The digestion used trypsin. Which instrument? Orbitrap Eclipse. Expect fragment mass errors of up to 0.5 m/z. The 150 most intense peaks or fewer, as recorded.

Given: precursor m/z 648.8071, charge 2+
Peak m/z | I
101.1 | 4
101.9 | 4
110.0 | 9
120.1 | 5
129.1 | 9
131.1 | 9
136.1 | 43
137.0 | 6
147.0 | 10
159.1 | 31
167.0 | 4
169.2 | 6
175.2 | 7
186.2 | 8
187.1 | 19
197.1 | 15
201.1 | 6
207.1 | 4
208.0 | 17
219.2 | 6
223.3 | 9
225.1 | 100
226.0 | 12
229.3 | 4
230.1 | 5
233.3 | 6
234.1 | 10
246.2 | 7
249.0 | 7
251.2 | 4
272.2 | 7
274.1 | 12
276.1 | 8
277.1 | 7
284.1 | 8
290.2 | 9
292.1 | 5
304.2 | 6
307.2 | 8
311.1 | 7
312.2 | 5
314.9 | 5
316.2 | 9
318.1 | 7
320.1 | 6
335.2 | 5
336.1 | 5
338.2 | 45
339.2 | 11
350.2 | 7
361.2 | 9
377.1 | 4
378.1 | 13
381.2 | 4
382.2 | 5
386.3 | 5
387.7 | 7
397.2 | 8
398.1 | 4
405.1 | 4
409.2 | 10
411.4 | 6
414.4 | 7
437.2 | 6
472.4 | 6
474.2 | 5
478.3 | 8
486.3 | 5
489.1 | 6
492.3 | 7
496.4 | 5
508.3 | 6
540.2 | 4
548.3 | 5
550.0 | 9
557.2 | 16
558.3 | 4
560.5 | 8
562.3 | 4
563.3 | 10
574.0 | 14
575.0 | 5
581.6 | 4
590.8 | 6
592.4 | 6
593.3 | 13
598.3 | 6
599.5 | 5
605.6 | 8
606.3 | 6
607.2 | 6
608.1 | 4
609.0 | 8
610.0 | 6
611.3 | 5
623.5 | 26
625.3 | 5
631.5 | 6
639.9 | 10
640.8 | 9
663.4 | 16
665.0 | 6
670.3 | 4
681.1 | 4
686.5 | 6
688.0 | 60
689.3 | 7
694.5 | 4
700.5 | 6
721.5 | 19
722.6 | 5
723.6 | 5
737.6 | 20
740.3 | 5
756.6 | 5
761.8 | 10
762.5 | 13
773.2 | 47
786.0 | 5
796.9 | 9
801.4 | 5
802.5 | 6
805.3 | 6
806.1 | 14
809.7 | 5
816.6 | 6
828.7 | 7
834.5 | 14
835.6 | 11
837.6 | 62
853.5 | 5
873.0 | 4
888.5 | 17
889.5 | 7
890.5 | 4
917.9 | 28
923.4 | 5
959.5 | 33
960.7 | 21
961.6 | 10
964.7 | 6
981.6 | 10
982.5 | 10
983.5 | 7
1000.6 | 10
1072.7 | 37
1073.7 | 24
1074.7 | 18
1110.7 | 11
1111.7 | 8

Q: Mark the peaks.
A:
147.0: y1
234.1: y2
397.2: y3
557.2: y4
688.0: y5
801.4: y6
888.5: y7
959.5: y8
1072.7: y9
605.6: y10^2
225.1: b2
338.2: b3
409.2: b4
496.4: b5
740.3: b7
129.1: y1-H2O
540.2: y4-NH3
670.3: y5-H2O
207.1: b2-H2O
320.1: b3-H2O
478.3: b5-H2O
197.1: a2
381.2: a4
639.9: precursor-H2O^2
110.0: H immonium
136.1: Y immonium
558.3: y4 isotope
889.5: y7 isotope
960.7: y8 isotope
1073.7: y9 isotope

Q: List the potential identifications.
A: SHLASIMC(cam)YSK
Posterior probability: 0.99

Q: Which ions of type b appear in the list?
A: b2, b3, b4, b5 and b7.

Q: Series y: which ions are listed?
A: y1, y2, y3, y4, y5, y6, y7, y8, y9 and y10.